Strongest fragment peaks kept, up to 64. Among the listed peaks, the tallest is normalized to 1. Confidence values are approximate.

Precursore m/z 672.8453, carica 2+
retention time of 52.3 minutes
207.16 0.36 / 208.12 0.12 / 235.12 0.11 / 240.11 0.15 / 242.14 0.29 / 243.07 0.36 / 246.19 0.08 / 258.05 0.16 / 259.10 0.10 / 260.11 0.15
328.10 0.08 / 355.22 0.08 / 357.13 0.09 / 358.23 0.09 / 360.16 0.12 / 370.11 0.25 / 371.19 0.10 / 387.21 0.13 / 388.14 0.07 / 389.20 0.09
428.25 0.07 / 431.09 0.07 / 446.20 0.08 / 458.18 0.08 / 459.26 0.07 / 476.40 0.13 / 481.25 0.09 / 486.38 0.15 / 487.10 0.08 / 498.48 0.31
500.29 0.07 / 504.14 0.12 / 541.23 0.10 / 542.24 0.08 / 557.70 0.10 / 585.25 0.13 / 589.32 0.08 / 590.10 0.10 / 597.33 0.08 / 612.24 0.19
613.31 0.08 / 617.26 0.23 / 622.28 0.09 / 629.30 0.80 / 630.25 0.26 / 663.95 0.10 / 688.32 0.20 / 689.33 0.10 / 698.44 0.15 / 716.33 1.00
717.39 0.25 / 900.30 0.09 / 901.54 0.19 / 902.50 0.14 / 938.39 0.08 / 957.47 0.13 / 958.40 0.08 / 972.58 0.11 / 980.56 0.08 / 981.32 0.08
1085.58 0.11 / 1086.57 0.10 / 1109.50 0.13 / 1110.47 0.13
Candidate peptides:
* KEMDLVPSGQQL, near certain, 99%
Modifications: none
Molecular formula: C57H97N15O20S
Theoretical neutral mass: 1343.6755 Da
Error: +0.4 ppm
Intensity explained: 56%
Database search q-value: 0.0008
Marked peaks:
207.16 0.36 unassigned / 208.12 0.12 unassigned / 235.12 0.11 unassigned / 240.11 0.15 b2-H2O / 242.14 0.29 y2-H2O / 243.07 0.36 y2-NH3 / 246.19 0.08 unassigned / 258.05 0.16 b2 / 259.10 0.10 unassigned / 260.11 0.15 y2
328.10 0.08 unassigned / 355.22 0.08 unassigned / 357.13 0.09 unassigned / 358.23 0.09 unassigned / 360.16 0.12 unassigned / 370.11 0.25 y3-H2O / 371.19 0.10 unassigned / 387.21 0.13 unassigned / 388.14 0.07 y3 / 389.20 0.09 b3
428.25 0.07 y4-NH3 / 431.09 0.07 unassigned / 446.20 0.08 unassigned / 458.18 0.08 unassigned / 459.26 0.07 unassigned / 476.40 0.13 unassigned / 481.25 0.09 unassigned / 486.38 0.15 unassigned / 487.10 0.08 b4-NH3 / 498.48 0.31 unassigned
500.29 0.07 unassigned / 504.14 0.12 b4 / 541.23 0.10 unassigned / 542.24 0.08 unassigned / 557.70 0.10 unassigned / 585.25 0.13 unassigned / 589.32 0.08 a5 / 590.10 0.10 unassigned / 597.33 0.08 unassigned / 612.24 0.19 y6-NH3
613.31 0.08 y6-NH3 isotope / 617.26 0.23 b5 / 622.28 0.09 unassigned / 629.30 0.80 y6 / 630.25 0.26 y6 isotope / 663.95 0.10 precursor-H2O++ / 688.32 0.20 a6 / 689.33 0.10 unassigned / 698.44 0.15 unassigned / 716.33 1.00 b6
717.39 0.25 b6 isotope / 900.30 0.09 b8 / 901.54 0.19 unassigned / 902.50 0.14 unassigned / 938.39 0.08 unassigned / 957.47 0.13 b9 / 958.40 0.08 b9 isotope / 972.58 0.11 unassigned / 980.56 0.08 unassigned / 981.32 0.08 unassigned
1085.58 0.11 b10 / 1086.57 0.10 b10 isotope / 1109.50 0.13 unassigned / 1110.47 0.13 unassigned

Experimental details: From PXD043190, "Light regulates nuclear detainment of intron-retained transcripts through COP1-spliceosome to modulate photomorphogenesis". The sample comes from Arabidopsis thaliana. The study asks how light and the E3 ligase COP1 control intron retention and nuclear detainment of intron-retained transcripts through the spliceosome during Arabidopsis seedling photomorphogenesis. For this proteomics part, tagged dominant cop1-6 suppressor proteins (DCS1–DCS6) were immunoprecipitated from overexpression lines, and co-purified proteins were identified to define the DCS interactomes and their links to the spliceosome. enzyme=trypsin. The measurements used Orbitrap Fusion as the mass spectrometer and HCD for fragmentation. Fragment tolerance: 0.5 m/z.